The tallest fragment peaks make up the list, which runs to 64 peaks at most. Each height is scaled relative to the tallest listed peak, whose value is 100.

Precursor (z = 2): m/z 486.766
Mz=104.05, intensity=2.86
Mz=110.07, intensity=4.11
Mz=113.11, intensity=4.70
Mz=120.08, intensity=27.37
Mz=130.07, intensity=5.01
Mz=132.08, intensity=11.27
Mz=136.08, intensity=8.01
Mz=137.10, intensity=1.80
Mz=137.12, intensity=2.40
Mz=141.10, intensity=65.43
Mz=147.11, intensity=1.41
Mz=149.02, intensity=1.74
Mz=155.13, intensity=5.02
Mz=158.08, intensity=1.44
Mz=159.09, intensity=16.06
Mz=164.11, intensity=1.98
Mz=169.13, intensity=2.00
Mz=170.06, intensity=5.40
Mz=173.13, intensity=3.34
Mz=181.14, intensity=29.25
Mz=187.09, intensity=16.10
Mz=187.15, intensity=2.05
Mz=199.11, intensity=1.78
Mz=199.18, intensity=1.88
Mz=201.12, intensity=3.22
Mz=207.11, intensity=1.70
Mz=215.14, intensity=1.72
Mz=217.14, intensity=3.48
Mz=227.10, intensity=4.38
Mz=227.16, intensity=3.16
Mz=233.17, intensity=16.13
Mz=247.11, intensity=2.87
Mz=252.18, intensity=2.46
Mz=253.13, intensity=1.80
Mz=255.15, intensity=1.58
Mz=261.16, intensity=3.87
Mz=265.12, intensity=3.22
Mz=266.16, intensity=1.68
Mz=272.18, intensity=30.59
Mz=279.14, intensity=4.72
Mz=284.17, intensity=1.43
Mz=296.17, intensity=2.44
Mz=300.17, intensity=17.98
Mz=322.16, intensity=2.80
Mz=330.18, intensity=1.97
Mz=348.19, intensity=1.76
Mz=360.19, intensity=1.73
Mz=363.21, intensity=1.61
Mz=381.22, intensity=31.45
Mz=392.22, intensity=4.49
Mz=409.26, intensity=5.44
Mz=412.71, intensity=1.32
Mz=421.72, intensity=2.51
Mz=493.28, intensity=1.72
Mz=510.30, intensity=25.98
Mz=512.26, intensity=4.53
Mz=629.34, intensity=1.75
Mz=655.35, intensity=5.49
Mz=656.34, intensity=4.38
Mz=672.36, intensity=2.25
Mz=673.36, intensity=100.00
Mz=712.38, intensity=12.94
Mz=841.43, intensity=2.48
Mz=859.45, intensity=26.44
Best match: LWYTLDR[+6.0201] - confident
Modifications: a heavy SILAC label on R7
Formula: C40[13C]6H67N11O12
Calculated mass: 971.5172 Da
Share of listed intensity explained: 52%
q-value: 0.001
Precursor neutral mass: 971.517 Da
Explained peaks: 673.36 is y_5, 272.18 is a_2, 181.14 is y_1, 859.45 is y_6, 510.30 is y_4, 300.17 is b_2, 159.09 is Imm-W, 136.08 is Imm-Y, 655.35 is y_5-H2O, 409.26 is y_3, 279.14 is y_2-NH3, 392.22 is y_3-NH3, 656.34 is y_5-NH3, 265.12 is int YT, 247.11 is int YT-H2O, 421.72 is y_6-NH3 2+, 841.43 is y_6-H2O, 296.17 is y_2, 187.15 is int TL-CO, 164.11 is y_1-NH3, 215.14 is int TL, 493.28 is y_4-NH3

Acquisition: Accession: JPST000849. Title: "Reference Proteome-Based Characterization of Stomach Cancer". Source organism: Homo sapiens. The sample: strain: SNU-16; material: cells; health: stomach cancer; fraction: fraction 6. Proteolysis: trypsin. For these measurements the instrument was Q Exactive and fragmentation was done by HCD.